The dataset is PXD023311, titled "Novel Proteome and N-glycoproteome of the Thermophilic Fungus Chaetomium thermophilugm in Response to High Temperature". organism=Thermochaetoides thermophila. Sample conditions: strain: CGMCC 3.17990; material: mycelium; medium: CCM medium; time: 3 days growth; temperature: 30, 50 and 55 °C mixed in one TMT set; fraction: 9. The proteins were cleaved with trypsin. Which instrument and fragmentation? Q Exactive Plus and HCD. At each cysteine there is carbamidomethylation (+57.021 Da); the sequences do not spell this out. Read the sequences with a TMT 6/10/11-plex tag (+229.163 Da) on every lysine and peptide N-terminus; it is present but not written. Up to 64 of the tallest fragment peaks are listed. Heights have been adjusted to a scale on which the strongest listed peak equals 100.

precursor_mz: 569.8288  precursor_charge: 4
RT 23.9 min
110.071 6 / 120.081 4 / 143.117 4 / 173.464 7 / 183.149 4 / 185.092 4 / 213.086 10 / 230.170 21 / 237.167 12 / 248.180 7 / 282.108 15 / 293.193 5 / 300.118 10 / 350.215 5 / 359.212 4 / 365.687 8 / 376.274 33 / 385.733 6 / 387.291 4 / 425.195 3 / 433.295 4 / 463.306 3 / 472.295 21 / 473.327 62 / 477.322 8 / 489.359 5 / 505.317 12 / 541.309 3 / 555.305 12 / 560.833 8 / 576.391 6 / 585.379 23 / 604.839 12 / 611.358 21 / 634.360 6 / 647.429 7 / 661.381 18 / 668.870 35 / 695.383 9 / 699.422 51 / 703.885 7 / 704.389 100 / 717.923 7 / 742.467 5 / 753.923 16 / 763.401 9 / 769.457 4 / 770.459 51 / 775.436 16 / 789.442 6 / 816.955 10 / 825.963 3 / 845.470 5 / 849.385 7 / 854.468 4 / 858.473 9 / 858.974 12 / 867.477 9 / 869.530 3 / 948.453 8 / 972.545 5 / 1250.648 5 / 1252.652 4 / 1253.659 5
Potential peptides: {"ELLNAVADTKEEEK": "firm"}
Formula: C91[13C]12H173N20[15N]3O33
Calculated monoisotopic mass: 2275.2880 Da
Precursor error: -0.8 ppm
Share of listed intensity explained: 54%
Bond coverage: 13 of 13
Protein match: Uncharacterized protein (CTHT_0013120, G0S1C6)
Position in protein: 98-111
Precursor neutral mass: 2275.286 Da
Matched peaks:
| m/z | ion |
|---|---|
| 230.170 | tag ion |
| 359.212 | b1 |
| 376.274 | y1 |
| 472.295 | b2 |
| 505.317 | y2 |
| 560.833 | y5^2 |
| 585.379 | b3 |
| 611.358 | y6^2 |
| 634.360 | y3 |
| 668.870 | y7^2 |
| 695.383 | y8-H2O^2 |
| 699.422 | b4 |
| 704.389 | y8^2 |
| 742.467 | a5 |
| 753.923 | y9^2 |
| 763.401 | y4 |
| 770.459 | b5 |
| 789.442 | y10^2 |
| 869.530 | b6 |